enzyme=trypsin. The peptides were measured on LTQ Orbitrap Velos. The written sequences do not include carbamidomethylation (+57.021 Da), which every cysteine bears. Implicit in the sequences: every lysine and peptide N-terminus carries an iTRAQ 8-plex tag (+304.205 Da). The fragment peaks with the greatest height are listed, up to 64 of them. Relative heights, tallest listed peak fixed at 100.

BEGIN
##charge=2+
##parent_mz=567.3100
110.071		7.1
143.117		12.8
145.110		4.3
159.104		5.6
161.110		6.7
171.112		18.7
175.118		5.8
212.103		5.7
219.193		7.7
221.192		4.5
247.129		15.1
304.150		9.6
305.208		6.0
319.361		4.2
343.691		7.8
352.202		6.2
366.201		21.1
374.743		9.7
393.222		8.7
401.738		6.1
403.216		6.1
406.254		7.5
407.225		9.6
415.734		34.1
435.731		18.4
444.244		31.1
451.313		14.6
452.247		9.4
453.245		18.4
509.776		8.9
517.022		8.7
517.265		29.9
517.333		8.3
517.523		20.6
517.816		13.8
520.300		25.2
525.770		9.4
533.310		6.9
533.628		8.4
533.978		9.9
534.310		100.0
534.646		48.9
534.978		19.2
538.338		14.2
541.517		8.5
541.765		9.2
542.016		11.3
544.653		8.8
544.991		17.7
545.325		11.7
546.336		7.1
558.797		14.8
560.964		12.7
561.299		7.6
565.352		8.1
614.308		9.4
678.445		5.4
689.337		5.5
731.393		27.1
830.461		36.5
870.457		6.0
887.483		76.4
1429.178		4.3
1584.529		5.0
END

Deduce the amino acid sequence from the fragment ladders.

With m/z 567.3100 and charge 2+, the precursor has a neutral mass of 1132.605 Da.

With water plus a proton (19.018) as the starting point, the y ladder from the C-terminus reads:
y2 247.129: +228.111 = possibly D + L/I, or E + V, or M + P
y3 304.150: +57.021 = G
y4 403.216: +99.066 = V
y5 517.265: +114.049 = N
y6 614.308: +97.043 = P
Subtracting the last y ion from MH+: 519.30 = possibly N + T, or Q + S, after taking off the terminal +304.21

b ions in order from the N-terminus, measured from a proton (1.007):
b1 406.254: +405.247 = T with the terminal +304.21
b2 520.300: +114.046 = N
b4 731.393: +211.093 = possibly N + P
b5 830.461: +99.068 = V
b6 887.483: +57.022 = G
The gap from the last b ion to the whole peptide (MH+, less water) is 228.12, which corresponds to possibly D + L/I, or E + V

Partial sequence: TNPNVG(228.111 Da).

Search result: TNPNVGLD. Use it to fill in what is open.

228.111 = LD (calculated 228.111)
Peptide mass: 1132.603 Da (calculated).

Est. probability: 0.99
Explained peaks: 887.483 [b6], 830.461 [b5], 517.265 [y5], 731.393 [b4], 520.300 [b2], 247.129 [y2], 558.797 [precursor-NH3^2+], 304.150 [y3], 614.308 [y6], 406.254 [b1], 403.216 [y4], 870.457 [b6-NH3], 305.208 [tag ion]